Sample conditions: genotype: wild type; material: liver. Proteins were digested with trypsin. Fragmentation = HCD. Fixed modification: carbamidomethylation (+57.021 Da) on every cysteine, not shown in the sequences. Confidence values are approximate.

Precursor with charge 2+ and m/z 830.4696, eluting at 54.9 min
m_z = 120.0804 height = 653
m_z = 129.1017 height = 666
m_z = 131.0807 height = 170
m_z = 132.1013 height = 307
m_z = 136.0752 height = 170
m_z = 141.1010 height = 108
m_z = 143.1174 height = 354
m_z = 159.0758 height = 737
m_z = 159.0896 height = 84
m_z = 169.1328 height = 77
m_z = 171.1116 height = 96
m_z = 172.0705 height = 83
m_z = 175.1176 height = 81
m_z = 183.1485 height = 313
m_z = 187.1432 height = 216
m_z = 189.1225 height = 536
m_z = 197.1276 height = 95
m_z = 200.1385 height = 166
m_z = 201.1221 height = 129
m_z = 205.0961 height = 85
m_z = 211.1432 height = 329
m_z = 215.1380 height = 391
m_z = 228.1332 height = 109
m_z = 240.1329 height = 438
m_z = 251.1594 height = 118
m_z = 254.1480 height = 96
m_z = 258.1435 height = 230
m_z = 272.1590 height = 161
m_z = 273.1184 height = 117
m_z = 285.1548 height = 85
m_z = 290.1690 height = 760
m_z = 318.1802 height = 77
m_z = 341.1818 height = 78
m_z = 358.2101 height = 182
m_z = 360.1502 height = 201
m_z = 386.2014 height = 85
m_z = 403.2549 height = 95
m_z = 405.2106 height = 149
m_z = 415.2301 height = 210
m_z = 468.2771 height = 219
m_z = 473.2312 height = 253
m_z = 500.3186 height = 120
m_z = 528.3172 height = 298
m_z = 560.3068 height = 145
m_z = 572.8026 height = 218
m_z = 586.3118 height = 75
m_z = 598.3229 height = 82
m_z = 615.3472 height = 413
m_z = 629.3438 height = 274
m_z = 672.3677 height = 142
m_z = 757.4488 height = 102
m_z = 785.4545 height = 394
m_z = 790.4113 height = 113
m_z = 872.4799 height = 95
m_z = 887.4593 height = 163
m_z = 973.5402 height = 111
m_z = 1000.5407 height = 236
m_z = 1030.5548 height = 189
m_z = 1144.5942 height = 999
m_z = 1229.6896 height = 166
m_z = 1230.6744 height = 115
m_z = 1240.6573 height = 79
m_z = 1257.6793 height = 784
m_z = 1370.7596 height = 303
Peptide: KEPLFGISTGNIITGL (0.50) / KEPLFGISTGNLITGL (0.50)
The sequence fits with Ile and with Leu.
Peaks accounted for, taking the likeliest candidate:
- y1, 132.1013
- y2, 189.1225
- y3, 290.1690
- y4, 403.2549
- b2, 258.1435
- b4, 468.2771
- b5, 615.3472
- b6, 672.3677
- b7, 785.4545
- b8, 872.4799
- b9, 973.5402
- b10, 1030.5548
- b11, 1144.5942
- b11++, 572.8026
- b12, 1257.6793
- b12++, 629.3438
- b13, 1370.7596
- y2-H2O, 171.1116
- y3-H2O, 272.1590
- b2-H2O, 240.1329
- b5-NH3, 598.3229
- b12-NH3, 1240.6573
- a12, 1229.6896
- int. TG-CO, 131.0807
- int. TG, 159.0758
- int. GN, 172.0705
- int. PL-CO, 183.1485
- int. IT-CO, 187.1432
- int. IT-H2O, 197.1276
- int. NI-CO, 200.1385
- int. IS, 201.1221
- int. FG, 205.0961
- int. PL, 211.1432
- int. IT, 215.1380
- int. NI, 228.1332
- int. TGN, 273.1184
- int. GNI, 285.1548
- int. LFG, 318.1802
- int. PLF, 358.2101
- int. STGN, 360.1502
- int. TGNI, 386.2014
- int. FGIS, 405.2106
- int. PLFG, 415.2301
- int. PLFGI, 528.3172
- imm(F), 120.0804